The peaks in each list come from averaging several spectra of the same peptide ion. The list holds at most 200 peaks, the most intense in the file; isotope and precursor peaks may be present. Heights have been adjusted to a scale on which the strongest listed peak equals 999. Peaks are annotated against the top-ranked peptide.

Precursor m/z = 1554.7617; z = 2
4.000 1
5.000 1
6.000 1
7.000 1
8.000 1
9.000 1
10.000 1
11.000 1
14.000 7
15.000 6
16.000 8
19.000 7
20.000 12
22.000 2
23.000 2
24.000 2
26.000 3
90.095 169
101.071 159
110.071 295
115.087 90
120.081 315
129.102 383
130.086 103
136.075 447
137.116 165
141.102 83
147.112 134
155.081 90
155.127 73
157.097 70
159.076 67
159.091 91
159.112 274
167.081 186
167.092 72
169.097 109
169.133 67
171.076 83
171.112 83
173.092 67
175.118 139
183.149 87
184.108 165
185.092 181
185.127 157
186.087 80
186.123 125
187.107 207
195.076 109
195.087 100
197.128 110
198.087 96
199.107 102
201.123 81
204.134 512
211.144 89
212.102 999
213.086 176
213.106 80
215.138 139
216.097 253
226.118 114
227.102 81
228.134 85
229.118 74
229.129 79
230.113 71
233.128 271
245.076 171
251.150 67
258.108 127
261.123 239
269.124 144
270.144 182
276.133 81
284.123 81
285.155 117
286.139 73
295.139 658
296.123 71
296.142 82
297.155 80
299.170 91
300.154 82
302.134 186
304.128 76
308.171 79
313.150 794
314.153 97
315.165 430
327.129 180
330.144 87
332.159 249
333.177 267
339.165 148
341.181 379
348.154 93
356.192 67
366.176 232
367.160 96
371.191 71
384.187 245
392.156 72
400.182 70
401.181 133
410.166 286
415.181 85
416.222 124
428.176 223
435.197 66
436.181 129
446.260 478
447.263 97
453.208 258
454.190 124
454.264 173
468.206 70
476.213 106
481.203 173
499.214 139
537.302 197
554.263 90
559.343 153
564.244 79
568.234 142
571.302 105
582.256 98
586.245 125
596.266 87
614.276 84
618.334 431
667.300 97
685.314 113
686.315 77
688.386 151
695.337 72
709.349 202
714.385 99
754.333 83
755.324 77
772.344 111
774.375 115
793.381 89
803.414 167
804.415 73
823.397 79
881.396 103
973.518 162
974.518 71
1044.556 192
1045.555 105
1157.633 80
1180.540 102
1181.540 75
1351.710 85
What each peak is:
- 147.112: y1
- 204.134: y2
- 333.177: y3
- 446.260: y4
- 559.343: y5
- 688.386: y6
- 803.414: y7
- 973.518: y9
- 1044.556: y10
- 1157.633: y11
- 1351.710: y13
- 187.107: b2
- 302.134: b3
- 614.276: b6
- 685.314: b7
- 772.344: b8
- 129.102: y1-H2O
- 130.086: y1-NH3
- 186.123: y2-H2O
- 315.165: y3-H2O
- 169.097: b2-H2O
- 284.123: b3-H2O
- 596.266: b6-H2O
- 667.300: b7-H2O
- 754.333: b8-H2O
- 755.324: b8-NH3
- 159.112: a2
- 286.139: internal GID
- 295.139: internal PNT-H2O
- 300.154: internal LEG
- 308.171: internal GHI
- 313.150: internal PNT
- 327.129: internal DPN
- 330.144: internal SPY-H2O
- 332.159: internal PYA
- 348.154: internal SPY
- 384.187: internal PNTA
- 415.181: internal GIDE
- 428.176: internal DPNT
- 582.256: internal PYASY
- 695.337: internal PYASYL
- 101.071: imm Q
- 110.071: imm H
- 136.075: imm Y
- 296.142: internal PNT-H2O M+1
- 314.153: internal PNT M+1
- 447.263: y4 M+1
- 686.315: b7 M+1
- 804.415: y7 M+1
- 974.518: y9 M+1
- 1045.555: y10 M+1
Suggested sequence: SVDPNTASPYASYLQYGHIAGIDEILEGK
Posterior probability: 0.99
Mods: none
Formula: C139H210N34O47
Intensity explained: 44%
Cleavages seen: 16 of 28
Protein: Periplasmic oligopeptide-binding protein OppA (oppA, P23843)
Residues whose order the peaks leave open: S1-V2, P4-T6, P9-Y16, G17-H18, G21-I22

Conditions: This sample is of Escherichia coli origin. Fragmented using HCD.